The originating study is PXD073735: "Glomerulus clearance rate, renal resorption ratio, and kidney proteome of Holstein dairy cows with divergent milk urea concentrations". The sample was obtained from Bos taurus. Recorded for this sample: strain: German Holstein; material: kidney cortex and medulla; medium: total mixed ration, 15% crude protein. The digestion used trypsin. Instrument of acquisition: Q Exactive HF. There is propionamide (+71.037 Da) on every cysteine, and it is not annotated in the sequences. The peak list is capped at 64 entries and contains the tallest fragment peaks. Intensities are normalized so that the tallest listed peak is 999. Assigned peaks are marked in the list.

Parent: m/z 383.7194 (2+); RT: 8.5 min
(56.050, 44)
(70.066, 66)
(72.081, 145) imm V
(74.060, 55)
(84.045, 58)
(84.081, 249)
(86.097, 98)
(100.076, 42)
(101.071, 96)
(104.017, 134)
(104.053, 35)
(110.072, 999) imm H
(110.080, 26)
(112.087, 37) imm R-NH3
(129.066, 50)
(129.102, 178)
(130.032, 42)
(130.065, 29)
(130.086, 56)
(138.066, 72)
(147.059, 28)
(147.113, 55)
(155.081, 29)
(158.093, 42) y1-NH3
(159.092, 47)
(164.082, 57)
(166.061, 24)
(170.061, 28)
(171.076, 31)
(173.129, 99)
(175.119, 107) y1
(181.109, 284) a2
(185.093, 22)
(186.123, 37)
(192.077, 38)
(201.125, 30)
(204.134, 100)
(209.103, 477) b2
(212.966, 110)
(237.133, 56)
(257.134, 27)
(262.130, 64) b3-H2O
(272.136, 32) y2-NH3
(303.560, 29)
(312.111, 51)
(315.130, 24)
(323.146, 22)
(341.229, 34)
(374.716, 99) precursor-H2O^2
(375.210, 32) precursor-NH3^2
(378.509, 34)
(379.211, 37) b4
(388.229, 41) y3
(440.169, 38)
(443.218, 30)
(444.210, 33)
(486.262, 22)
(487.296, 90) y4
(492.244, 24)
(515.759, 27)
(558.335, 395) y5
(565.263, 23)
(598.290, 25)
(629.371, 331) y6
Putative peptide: HAAVVNR (0.98)
Mods: none | Monoisotopic mass: 765.4246 Da | Explained intensity: 56% | Bonds covered: 5 of 6 | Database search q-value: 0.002 | Neutral mass: 765.424 Da | Cleavage: one end was not made by the enzyme | Residues the ladder does not order: V5-N6